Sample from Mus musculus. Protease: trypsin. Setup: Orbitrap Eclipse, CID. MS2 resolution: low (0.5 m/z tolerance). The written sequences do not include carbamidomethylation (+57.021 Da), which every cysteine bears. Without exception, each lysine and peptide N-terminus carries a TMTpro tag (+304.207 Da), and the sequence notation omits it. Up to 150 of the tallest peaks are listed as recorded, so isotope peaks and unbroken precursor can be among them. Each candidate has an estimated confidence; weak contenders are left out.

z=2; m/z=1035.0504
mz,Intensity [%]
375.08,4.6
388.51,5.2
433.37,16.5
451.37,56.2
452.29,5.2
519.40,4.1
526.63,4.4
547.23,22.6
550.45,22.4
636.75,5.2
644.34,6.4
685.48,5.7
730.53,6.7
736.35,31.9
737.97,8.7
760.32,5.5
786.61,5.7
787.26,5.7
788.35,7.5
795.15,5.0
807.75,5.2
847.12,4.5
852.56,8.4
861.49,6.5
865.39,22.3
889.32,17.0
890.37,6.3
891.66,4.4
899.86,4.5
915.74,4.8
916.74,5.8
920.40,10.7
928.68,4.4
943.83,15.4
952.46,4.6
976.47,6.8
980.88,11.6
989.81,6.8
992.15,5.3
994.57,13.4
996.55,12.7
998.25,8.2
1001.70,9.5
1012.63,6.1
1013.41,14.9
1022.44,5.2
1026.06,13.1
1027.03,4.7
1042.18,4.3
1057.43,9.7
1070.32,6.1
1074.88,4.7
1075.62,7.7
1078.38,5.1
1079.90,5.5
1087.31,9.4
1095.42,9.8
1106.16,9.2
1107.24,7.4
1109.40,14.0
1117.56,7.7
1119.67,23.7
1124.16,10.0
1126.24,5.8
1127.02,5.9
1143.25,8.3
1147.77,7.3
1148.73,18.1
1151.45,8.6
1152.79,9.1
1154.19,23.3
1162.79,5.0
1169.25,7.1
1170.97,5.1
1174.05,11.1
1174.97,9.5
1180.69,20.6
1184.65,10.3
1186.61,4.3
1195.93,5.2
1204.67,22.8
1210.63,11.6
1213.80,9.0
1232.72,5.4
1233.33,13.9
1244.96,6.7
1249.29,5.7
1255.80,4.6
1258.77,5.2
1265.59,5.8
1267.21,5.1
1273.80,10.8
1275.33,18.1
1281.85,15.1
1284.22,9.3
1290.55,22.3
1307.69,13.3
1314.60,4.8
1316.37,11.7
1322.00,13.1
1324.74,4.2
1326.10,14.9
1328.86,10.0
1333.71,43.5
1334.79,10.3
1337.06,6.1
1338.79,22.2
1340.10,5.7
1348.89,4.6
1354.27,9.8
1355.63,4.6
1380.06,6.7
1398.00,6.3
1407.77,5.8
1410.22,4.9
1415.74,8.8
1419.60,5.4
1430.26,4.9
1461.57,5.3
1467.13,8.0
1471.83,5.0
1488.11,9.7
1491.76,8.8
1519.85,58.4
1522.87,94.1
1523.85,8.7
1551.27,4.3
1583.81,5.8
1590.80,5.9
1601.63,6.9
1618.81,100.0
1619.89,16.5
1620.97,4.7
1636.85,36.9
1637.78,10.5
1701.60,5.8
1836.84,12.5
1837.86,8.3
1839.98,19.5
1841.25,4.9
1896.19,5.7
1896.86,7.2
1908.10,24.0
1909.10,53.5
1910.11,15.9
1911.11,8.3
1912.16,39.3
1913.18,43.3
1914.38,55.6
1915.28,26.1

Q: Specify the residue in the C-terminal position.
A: K, lysine.

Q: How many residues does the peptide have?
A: 12 amino acid residues.

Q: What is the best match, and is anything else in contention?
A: QNPSGTWEEWVK
Estimated confidence: confident, 99%

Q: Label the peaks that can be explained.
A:
- b1, 433.37
- y1, 451.37
- y1+i, 452.29
- a2, 519.40
- b2, 547.23
- y2, 550.45
- b3, 644.34
- y3, 736.35
- a6, 861.49
- y5, 994.57
- parent-H2O^2, 1026.06
- b7, 1075.62
- y6, 1180.69
- b8-H2O, 1186.61
- b8, 1204.67
- y7, 1281.85
- b9, 1333.71
- b9+i, 1334.79
- y8, 1338.79
- y9-H2O, 1407.77
- a10, 1491.76
- b10, 1519.85
- y10, 1522.87
- y10+i, 1523.85
- a11, 1590.80
- b11, 1618.81
- y11, 1636.85
- y11+i, 1637.78

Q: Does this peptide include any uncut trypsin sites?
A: None present.